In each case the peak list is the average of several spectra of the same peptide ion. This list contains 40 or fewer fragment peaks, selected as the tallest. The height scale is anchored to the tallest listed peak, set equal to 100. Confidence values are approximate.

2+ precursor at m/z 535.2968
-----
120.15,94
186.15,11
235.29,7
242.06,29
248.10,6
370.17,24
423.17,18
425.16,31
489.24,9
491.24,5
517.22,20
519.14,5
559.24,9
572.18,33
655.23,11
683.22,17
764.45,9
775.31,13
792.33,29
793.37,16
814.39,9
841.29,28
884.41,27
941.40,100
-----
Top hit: KGAIQFFMK
Assignment confidence: 0.99
Other contenders: none close
Molecular formula: C51H80N12O11S | Matched intensity: 71% | Backbone bonds with an ion: 6 of 8
Peak assignments: 120.15 imm F, 186.15 b2+, 370.17 b4+, 425.16 y3+, 572.18 y4+, 683.22 y5-NH3+, 775.31 b7-NH3+, 792.33 b7+, 793.37 b7+ iso1, 884.41 y7+, 941.40 y8+

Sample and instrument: The sample was taken from Zea mays. Fragmentation = HCD. Fragments were measured at unit resolution, so match them within 0.5 m/z.